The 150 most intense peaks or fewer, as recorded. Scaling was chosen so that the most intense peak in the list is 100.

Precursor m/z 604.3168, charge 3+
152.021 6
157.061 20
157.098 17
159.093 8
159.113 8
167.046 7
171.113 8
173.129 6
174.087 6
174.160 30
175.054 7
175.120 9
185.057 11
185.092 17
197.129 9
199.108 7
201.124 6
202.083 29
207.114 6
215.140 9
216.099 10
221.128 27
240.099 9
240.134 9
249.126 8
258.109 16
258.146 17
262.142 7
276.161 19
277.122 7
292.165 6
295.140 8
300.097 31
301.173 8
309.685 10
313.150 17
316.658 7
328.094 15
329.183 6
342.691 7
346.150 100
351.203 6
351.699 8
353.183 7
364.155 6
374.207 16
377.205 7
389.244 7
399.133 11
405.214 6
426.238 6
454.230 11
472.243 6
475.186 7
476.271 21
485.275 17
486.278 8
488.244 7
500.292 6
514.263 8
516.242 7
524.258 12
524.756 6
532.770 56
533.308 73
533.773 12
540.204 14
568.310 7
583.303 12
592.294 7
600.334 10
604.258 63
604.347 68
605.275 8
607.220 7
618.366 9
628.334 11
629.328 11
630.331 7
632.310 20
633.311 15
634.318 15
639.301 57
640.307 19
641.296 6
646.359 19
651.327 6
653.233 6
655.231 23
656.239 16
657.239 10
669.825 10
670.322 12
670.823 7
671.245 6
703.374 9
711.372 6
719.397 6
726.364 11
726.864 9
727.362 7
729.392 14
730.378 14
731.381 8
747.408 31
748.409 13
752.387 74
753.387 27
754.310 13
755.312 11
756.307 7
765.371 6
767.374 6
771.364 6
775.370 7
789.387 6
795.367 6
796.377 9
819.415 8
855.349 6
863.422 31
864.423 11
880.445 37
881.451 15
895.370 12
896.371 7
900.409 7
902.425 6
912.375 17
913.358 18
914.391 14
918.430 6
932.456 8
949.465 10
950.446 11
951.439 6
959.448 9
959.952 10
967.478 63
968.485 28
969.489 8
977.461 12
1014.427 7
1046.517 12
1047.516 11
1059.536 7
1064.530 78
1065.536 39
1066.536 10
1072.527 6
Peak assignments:
y2 276.161
y3 389.244
y4 476.271
y5 639.301
y6 752.387
y7 880.445
y8 967.478
y9 1064.530
y9++ 532.770
y10++ 583.303
b3 405.214
b5 646.359
b6 747.408
b6++ 374.207
b9 1059.536
y2-H2O 258.146
y7-NH3 863.422
y8-H2O 949.465
y8-NH3 950.446
y9-H2O 1046.517
y9-NH3++ 524.258
b4-NH3 516.242
b5-NH3 629.328
b6-H2O 729.392
b6-NH3 730.378
a5 618.366
int. PS-CO 157.098
int. TP-CO 171.113
int. SL-CO 173.129
int. PS 185.092
int. LT-H2O 197.129
int. TP 199.108
int. SL 201.124
int. LT 215.140
int. SQ 216.099
int. EQ-H2O 240.099
int. IM(+31.99)-CO 249.126
int. EQ 258.109
int. IM(+31.99) 277.122
int. PSQ-H2O 295.140
int. PSQ 313.150
int. SQI 329.183
int. IM(+31.99)S 364.155
int. PSQI 426.238
int. EQLT 472.243
y9-NH3++ 13C 524.756
b5-NH3 13C 630.331
y5 13C 640.307
b6-NH3 13C 731.381
b6 13C 748.409
y6 13C 753.387
y7-NH3 13C 864.423
y7 13C 881.451
y8 13C 968.485
y8 13C2 969.489
y9-H2O 13C 1047.516
y9 13C 1065.536
y9 13C2 1066.536
Assignment: FKEQLTPSQIM(+31.99)SLEK (probable)
Mods: dioxidation on M11 | Molecular formula: C79H131N19O27S | Bond coverage: 10 of 14 | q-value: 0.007 | Taxon: Homo sapiens | Observed mass: 1809.929 Da

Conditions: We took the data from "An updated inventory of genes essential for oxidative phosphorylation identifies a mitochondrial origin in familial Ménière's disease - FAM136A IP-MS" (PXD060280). Sample from Homo sapiens. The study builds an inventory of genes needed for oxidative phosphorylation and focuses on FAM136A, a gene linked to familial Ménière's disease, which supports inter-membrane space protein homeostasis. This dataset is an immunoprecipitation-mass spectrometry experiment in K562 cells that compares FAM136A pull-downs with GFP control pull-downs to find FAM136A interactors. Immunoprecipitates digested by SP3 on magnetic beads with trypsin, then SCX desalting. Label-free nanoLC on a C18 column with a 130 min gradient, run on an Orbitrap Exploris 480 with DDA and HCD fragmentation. The proteins underwent trypsin digestion. Instrument: Orbitrap Exploris 480 (fragmentation by HCD).